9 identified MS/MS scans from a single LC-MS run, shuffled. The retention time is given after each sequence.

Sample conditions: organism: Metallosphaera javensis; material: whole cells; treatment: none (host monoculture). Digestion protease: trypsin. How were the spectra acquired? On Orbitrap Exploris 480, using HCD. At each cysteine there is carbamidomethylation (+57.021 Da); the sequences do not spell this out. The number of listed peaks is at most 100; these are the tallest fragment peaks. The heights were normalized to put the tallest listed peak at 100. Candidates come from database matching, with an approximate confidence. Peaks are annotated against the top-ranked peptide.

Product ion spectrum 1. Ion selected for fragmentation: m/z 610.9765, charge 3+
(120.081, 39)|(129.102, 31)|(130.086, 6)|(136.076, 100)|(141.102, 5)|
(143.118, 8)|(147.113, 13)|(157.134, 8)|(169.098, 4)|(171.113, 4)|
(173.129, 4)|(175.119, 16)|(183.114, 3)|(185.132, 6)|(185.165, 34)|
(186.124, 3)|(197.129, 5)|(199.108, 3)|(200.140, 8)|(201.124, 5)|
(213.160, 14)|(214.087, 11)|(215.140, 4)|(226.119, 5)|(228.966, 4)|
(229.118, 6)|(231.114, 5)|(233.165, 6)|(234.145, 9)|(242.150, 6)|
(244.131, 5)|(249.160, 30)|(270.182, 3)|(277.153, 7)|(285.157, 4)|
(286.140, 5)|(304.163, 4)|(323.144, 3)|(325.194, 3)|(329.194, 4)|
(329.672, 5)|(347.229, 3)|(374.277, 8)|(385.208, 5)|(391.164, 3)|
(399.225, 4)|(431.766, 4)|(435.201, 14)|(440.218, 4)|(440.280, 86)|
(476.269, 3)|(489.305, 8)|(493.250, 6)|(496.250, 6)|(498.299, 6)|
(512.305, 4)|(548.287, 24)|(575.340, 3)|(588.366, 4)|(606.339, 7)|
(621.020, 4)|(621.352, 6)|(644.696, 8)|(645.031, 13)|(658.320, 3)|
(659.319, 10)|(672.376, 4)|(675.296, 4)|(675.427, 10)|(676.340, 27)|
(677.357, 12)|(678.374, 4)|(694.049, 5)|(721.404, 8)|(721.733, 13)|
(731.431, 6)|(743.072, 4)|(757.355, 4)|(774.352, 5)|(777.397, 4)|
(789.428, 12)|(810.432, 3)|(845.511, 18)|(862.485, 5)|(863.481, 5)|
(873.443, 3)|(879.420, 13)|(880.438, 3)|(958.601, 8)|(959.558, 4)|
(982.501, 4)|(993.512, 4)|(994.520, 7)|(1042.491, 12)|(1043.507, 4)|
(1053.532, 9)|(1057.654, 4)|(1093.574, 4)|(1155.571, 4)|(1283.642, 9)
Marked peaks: 136.076: imm(Y), 143.118: a2, 171.113: b2, 175.119: y1, 200.140: a3, 304.163: y2, 323.144: internal GHQ, 329.672: y5-H2O²⁺, 435.201: y3, 440.218: b9²⁺, 493.250: b5, 548.287: y4, 606.339: b6, 659.319: y5-NH3, 676.340: y5, 789.428: y6, 879.420: b9, 1042.491: b10, 1155.571: b11, 1283.642: b12
What it could be:
1) GLGHQIASDYLQIMER, probability 99%
Eluted at 56.1 min

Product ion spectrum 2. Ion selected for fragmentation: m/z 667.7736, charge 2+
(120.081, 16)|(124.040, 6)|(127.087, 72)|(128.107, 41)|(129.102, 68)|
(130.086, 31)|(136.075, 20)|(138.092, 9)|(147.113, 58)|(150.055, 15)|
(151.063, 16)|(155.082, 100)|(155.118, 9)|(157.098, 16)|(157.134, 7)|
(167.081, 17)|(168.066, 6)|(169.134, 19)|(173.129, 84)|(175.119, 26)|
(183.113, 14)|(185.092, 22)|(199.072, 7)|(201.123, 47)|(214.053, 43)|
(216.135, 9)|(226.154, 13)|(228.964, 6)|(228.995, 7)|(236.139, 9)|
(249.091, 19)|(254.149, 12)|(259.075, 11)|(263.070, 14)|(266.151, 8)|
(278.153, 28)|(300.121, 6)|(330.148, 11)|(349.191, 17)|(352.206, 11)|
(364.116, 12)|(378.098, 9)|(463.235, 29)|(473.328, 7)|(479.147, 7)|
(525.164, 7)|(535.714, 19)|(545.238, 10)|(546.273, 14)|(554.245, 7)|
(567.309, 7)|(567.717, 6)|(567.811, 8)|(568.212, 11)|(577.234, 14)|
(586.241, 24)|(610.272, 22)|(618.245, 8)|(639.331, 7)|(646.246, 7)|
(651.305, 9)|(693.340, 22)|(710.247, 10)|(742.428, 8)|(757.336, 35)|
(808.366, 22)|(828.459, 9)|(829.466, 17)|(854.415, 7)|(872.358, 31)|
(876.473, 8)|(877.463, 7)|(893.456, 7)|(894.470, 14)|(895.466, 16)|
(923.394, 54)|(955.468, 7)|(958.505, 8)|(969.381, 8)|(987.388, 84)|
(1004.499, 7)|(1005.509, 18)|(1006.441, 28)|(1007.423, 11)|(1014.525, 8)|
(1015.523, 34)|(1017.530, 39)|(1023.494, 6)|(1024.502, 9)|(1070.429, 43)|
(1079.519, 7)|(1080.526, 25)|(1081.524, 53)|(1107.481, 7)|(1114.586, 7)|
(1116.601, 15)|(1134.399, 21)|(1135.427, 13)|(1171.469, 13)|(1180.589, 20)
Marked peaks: 120.081: imm(F), 129.102: y1-H2O, 130.086: y1-NH3, 147.113: y1, 173.129: a2, 183.113: b2-H2O, 201.123: b2, 278.153: y2, 330.148: b3-H2O, 349.191: y3, 364.116: internal TM[Oxidation]D, 378.098: internal M[Oxidation]DD, 463.235: y4, 479.147: internal TM[Oxidation]DD, 525.164: internal M[Oxidation]DDF, 535.714: y9-CH4SO²⁺, 546.273: y5-CH4SO, 567.717: y9²⁺, 586.241: y10-CH4SO²⁺, 610.272: y5, 618.245: y10²⁺, 693.340: y6-CH4SO, 757.336: y6, 808.366: y7-CH4SO, 872.358: y7, 923.394: y8-CH4SO, 969.381: y8-H2O, 987.388: y8, 1070.429: y9-CH4SO, 1171.469: y10-CH4SO
What it could be:
1) VTM[Oxidation]DDFM[Oxidation]NAMK, probability 99%
Eluted at 32.2 min

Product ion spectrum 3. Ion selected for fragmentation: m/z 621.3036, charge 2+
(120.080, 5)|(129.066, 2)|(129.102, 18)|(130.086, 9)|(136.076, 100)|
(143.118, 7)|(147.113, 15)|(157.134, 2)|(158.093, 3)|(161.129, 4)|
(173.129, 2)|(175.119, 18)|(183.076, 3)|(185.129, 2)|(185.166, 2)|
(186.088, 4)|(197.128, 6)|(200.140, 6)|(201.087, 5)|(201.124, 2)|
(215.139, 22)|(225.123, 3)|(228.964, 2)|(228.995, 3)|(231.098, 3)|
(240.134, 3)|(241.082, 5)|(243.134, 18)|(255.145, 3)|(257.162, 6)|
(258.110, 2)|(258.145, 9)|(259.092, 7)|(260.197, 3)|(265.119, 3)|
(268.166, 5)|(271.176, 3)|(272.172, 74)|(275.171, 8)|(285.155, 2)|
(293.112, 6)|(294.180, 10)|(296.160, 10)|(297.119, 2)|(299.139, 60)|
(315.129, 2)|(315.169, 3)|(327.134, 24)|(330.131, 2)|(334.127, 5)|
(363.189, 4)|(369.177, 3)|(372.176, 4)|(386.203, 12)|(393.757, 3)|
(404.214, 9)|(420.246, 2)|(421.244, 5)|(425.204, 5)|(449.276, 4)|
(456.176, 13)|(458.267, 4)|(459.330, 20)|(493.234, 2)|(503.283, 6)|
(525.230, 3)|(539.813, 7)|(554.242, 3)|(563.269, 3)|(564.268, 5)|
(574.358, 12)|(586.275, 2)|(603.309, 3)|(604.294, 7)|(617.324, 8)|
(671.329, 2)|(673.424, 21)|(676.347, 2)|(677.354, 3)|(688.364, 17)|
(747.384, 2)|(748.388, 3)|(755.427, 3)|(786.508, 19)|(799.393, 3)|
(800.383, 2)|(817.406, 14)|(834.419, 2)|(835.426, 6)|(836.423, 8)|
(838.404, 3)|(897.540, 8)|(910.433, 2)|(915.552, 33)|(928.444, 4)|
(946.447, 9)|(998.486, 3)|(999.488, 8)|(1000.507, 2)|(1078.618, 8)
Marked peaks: 129.102: y1-H2O, 130.086: y1-NH3, 147.113: y1, 183.076: b2, 257.162: y2-H2O, 258.145: y2-NH3, 268.166: a3, 275.171: y2, 296.160: b3, 386.203: y3-H2O, 404.214: y3, 425.204: b4, 503.283: y4, 554.242: b5, 617.324: y5, 671.329: y6-NH3, 688.364: y6, 799.393: y7-H2O, 800.383: y7-NH3, 817.406: y7, 928.444: y8-H2O, 946.447: y8
What it could be:
1) [Gln->pyro-Glu]-QALEEANVEQK, probability 99%
Eluted at 38.0 min

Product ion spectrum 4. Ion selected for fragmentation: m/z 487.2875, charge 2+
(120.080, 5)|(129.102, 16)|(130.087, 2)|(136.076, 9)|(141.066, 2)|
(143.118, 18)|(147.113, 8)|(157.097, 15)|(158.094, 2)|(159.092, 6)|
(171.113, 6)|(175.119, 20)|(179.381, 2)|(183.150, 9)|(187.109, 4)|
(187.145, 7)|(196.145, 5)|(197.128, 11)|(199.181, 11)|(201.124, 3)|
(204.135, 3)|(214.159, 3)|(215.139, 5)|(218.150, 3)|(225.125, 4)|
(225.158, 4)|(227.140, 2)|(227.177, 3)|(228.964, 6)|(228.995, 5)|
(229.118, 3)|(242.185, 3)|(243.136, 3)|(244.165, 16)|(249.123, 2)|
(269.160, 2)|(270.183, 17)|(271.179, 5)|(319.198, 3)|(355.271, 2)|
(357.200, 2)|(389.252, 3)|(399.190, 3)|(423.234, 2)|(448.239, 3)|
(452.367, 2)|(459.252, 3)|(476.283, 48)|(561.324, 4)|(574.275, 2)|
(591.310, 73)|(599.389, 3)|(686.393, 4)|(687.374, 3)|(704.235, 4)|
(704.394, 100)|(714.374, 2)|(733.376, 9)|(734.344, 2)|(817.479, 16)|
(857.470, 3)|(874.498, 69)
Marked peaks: 129.102: a2, 143.118: internal GI-CO, 157.097: b2, 158.094: y1-NH3, 171.113: internal GI, 175.119: y1, 187.145: internal TL-CO, 197.128: internal TL-H2O, 199.181: internal IL-CO, 201.124: internal LD-CO, 215.139: internal TL, 227.177: internal IL, 229.118: internal LD, 242.185: a3, 270.183: b3, 271.179: y2-NH3, 389.252: y3, 459.252: y4-NH3, 476.283: y4, 591.310: y5, 687.374: y6-NH3, 704.394: y6, 817.479: y7, 857.470: y8-NH3, 874.498: y8
What it could be:
1) VGILDSTLR, probability 99%
Eluted at 45.7 min

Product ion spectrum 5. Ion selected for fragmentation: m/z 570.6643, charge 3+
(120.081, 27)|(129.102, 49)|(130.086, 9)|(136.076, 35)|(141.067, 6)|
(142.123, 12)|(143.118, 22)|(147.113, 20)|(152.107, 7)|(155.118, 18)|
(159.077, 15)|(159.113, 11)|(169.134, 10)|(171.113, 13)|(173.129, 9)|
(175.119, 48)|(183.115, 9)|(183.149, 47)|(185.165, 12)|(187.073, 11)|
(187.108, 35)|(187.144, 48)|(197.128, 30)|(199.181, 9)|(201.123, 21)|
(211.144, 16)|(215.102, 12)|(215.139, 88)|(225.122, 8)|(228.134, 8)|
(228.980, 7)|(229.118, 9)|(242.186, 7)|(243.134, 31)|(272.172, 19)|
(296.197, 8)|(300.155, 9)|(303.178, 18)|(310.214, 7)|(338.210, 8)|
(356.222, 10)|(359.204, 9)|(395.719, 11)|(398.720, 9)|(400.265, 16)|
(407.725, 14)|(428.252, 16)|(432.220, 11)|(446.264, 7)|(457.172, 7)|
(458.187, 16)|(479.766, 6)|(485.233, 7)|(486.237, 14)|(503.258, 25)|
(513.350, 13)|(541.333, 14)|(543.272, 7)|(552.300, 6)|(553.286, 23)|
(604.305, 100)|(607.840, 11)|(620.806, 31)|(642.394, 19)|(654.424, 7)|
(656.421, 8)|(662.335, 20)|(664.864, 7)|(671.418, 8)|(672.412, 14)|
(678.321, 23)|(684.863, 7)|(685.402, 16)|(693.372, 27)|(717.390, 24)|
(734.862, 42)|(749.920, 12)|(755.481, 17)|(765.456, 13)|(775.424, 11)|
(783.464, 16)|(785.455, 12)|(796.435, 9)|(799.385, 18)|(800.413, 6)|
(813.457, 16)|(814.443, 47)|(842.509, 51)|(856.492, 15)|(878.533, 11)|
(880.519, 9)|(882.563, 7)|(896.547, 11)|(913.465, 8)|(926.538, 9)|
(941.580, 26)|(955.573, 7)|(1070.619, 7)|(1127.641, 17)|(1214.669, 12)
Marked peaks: 175.119: y1, 215.139: a2, 225.122: b2-H2O, 243.134: b2, 300.155: internal GEI, 303.178: y2, 338.210: b3-H2O, 356.222: b3, 398.720: y7-H2O²⁺, 407.725: y7²⁺, 428.252: internal LKGE, 432.220: y3, 503.258: y4, 604.305: y5, 654.424: b6, 717.390: y6, 765.456: b7-H2O, 783.464: b7, 796.435: y7-H2O, 814.443: y7, 878.533: b8-H2O, 896.547: b8
What it could be:
1) EIILKGEIPITAEQR, probability 99%
Likely co-fragmented peptide: SVVAEALIPSR, charge 2, m/z 571.33; its peaks: 187.108: b2, 359.204: y3, 785.455: y7, 856.492: y8, 880.519: b9
Eluted at 46.5 min

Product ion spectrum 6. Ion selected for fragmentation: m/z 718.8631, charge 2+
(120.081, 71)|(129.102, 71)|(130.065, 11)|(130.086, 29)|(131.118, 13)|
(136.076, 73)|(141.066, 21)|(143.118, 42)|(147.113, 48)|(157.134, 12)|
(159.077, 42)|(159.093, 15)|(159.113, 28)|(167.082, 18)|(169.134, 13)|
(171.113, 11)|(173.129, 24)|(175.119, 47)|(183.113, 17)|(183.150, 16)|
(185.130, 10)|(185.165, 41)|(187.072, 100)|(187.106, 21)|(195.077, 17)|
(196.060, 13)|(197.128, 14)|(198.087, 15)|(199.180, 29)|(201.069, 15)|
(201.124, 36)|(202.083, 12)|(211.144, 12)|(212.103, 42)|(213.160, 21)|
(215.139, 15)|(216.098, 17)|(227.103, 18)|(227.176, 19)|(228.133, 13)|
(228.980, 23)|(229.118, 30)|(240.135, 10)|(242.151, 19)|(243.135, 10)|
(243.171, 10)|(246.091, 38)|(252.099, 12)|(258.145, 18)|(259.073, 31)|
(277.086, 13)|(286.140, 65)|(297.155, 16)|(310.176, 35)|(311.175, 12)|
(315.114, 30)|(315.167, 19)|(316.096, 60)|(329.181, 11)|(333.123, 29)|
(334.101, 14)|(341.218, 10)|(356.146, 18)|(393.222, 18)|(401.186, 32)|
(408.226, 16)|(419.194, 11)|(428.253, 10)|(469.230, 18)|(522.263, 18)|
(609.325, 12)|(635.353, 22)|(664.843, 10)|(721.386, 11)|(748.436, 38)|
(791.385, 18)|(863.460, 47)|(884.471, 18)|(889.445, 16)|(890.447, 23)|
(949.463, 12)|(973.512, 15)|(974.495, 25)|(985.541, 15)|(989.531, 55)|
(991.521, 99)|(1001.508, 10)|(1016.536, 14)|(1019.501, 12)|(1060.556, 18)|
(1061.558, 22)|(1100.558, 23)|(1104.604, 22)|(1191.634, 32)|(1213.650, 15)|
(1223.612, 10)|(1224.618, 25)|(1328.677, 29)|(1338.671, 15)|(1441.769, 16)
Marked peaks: 120.081: imm(F), 175.119: y1, 246.091: b2, 297.155: internal NSI-H2O, 315.114: b3-H2O, 315.167: internal NSI, 316.096: b3-NH3, 329.181: internal SIQ, 333.123: b3, 393.222: y3, 522.263: y4, 635.353: y5, 748.436: y6, 863.460: y7, 973.512: y8-H2O, 974.495: y8-NH3, 991.521: y8, 1104.604: y9, 1191.634: y10
What it could be:
1) MNSIQDLIEFAR, probability 99%
Eluted at 71.4 min

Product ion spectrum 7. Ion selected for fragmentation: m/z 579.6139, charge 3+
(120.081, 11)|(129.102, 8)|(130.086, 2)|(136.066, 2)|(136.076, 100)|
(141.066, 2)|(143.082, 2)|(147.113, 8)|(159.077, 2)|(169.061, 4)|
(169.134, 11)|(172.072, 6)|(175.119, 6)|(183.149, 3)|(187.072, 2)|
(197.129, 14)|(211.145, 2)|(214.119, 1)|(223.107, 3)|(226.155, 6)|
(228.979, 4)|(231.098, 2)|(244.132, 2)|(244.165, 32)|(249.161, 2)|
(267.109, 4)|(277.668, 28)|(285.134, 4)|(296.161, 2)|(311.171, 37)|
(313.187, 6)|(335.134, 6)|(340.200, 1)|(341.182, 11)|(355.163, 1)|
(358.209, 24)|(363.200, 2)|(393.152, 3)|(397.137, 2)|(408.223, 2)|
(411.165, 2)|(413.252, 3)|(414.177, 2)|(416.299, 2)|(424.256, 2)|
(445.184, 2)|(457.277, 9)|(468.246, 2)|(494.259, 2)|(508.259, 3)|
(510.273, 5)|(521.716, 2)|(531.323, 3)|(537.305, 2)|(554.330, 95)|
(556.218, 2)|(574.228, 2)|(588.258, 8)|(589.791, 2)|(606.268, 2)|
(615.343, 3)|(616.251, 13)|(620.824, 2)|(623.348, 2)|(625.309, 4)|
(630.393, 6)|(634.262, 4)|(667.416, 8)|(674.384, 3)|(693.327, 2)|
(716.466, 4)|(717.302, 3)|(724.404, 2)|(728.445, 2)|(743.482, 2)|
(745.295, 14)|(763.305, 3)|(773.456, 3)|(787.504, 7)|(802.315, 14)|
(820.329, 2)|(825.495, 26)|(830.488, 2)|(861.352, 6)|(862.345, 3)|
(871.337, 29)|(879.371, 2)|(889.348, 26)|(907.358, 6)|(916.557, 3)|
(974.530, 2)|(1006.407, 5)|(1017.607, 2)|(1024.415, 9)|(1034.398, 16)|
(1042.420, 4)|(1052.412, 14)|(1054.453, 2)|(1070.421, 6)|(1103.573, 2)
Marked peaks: 120.081: imm(F), 129.102: y1-H2O, 130.086: y1-NH3, 136.076: imm(Y), 147.113: y1, 159.077: a2, 169.061: b2-H2O, 169.134: internal PV-CO, 183.149: internal LP-CO, 187.072: b2, 197.129: internal PV, 211.145: internal LP, 214.119: internal VN, 226.155: y2-H2O, 244.165: y2, 267.109: internal HE, 277.668: y5²⁺, 285.134: internal FH, 311.171: internal PVN, 340.200: y3-H2O, 341.182: y3-NH3, 358.209: y3, 408.223: internal PVNP, 411.165: internal HEGS, 414.177: internal FHE, 424.256: internal LPVN, 457.277: y4, 537.305: y5-NH3, 554.330: y5, 606.268: a5, 616.251: b5-H2O, 620.824: y11²⁺, 634.262: b5, 667.416: y6, 745.295: b6-H2O, 763.305: b6, 802.315: b7-H2O, 820.329: b7, 889.348: b8-H2O, 907.358: b8, 974.530: y9, 1042.420: a9, 1052.412: b9-H2O, 1070.421: b9, 1103.573: y10
What it could be:
1) EGYFHEGSYLPVNPK, probability 99%
Eluted at 43.0 min

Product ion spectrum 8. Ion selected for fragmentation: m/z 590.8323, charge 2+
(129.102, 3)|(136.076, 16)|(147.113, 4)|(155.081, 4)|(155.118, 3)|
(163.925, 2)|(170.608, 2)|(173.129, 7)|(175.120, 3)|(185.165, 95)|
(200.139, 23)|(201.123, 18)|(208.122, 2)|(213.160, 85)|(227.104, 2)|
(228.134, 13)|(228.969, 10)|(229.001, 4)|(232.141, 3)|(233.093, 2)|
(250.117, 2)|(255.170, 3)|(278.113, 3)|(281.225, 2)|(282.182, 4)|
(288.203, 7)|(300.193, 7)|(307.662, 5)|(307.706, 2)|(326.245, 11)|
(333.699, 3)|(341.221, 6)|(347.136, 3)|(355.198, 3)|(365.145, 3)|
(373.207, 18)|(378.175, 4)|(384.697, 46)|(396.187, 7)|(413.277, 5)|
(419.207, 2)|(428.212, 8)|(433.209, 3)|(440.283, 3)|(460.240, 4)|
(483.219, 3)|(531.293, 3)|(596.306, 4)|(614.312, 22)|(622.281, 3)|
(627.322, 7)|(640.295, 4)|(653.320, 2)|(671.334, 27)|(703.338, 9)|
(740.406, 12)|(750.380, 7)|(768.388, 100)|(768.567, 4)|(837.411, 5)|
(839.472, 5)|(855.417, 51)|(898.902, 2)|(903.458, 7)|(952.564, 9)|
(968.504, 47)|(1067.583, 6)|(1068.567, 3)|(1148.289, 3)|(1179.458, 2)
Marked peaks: 129.102: y1-H2O, 147.113: y1, 155.081: internal PG, 173.129: internal IS-CO, 185.165: a2, 201.123: internal IS, 213.160: b2, 227.104: internal PE, 282.182: internal VIS-H2O, 300.193: internal VIS, 307.662: y6²⁺, 326.245: b3, 355.198: y3-H2O, 373.207: y3, 384.697: y8²⁺, 396.187: internal PGPGS, 413.277: b4, 419.207: y9-H2O²⁺, 428.212: y9²⁺, 460.240: y4, 596.306: y6-H2O, 614.312: y6, 653.320: y7-H2O, 671.334: y7, 750.380: y8-H2O, 768.388: y8, 837.411: y9-H2O, 855.417: y9, 968.504: y10, 1067.583: y11
What it could be:
1) IVISPGPGSPEK, probability 99%
Eluted at 30.2 min

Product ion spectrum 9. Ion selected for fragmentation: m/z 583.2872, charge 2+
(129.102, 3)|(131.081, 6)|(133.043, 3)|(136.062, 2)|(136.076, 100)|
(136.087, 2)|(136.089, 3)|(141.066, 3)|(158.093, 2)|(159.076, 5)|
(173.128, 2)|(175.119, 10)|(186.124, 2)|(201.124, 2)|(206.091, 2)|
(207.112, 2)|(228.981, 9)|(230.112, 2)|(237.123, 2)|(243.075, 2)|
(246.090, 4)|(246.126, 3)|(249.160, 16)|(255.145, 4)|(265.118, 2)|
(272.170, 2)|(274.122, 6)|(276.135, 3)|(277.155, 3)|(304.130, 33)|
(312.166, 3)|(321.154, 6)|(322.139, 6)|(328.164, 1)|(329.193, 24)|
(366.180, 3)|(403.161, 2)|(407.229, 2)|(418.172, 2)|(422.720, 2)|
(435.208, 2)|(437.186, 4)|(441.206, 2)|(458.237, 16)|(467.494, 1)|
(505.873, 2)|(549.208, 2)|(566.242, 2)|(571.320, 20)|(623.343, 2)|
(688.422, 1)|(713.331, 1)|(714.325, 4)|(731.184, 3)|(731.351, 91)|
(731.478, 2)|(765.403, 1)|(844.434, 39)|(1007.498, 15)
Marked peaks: 131.081: a2, 133.043: imm(C(cam)), 136.076: imm(Y), 141.066: b2-H2O, 158.093: y1-NH3, 159.076: b2, 175.119: y1, 237.123: internal TY-CO, 246.126: internal IC-CO, 255.145: y2-NH3, 265.118: internal TY, 272.170: y2, 274.122: internal IC, 277.155: y5-H2O²⁺, 304.130: b3-H2O, 312.166: y3-NH3, 322.139: b3, 329.193: y3, 366.180: y6²⁺, 422.720: y7²⁺, 437.186: internal YIC, 441.206: y4-NH3, 458.237: y4, 571.320: y5, 714.325: y6-NH3, 731.351: y6, 844.434: y7, 1007.498: y8
What it could be:
1) GTYICIEGPR, probability 99%
Eluted at 38.3 min